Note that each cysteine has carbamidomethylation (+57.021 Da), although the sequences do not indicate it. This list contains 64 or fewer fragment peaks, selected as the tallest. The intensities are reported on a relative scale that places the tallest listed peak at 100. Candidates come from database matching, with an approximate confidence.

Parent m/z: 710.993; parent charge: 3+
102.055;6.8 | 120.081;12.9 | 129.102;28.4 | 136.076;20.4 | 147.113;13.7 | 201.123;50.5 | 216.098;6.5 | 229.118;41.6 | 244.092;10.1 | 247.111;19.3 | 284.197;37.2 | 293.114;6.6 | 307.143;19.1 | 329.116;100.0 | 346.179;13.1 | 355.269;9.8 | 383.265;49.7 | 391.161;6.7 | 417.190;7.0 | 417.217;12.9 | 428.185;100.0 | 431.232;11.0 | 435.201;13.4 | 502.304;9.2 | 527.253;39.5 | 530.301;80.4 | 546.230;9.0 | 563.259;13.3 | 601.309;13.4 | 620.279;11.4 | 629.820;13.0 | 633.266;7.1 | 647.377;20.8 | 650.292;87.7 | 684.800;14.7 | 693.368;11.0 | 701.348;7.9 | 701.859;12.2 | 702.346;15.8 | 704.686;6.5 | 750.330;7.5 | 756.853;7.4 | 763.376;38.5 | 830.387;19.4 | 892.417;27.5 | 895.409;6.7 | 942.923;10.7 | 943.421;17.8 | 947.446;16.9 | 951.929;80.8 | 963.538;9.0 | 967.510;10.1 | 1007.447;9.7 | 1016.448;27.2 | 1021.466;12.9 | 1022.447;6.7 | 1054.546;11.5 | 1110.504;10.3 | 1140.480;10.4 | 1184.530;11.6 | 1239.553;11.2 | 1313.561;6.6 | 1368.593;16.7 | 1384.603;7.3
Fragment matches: 650.292 -> y5, 951.929 -> y15++, 201.123 -> a2, 229.118 -> b2, 763.376 -> y6, 129.102 -> y1-H2O, 892.417 -> y7, 1016.448 -> y16++, 136.076 -> immonium Y, 830.387 -> y13++, 307.143 -> y2, 943.421 -> y15-NH3++, 947.446 -> b8, 1368.593 -> b11, 684.800 -> b11++, 147.113 -> y1, 435.201 -> y3, 563.259 -> y4, 120.081 -> immonium F, 1021.466 -> y8, 1184.530 -> y9, 620.279 -> b10++, 1239.553 -> b10, 942.923 -> y15-H2O++, 1110.504 -> b9, 244.092 -> EN internal, 1007.447 -> y16-H2O++, 546.230 -> y4-NH3, 756.853 -> y12++, 1384.603 -> y11, 633.266 -> y5-NH3, 417.190 -> y3-H2O, 102.055 -> immonium E, 391.161 -> NEF internal, 293.114 -> EY internal, 1313.561 -> y10, 216.098 -> SQ internal
Putative IDs:
  VENEFKAEYEELSQQCK (almost certain)
Calculated monoisotopic mass: 2129.9575 Da; Matched intensity: 53%; Cleavages seen: 15 of 16; Neutral mass: 2129.957 Da

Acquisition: The sample: run type: standard. Fragmentation = HCD. These are synthetic peptides, not a digest.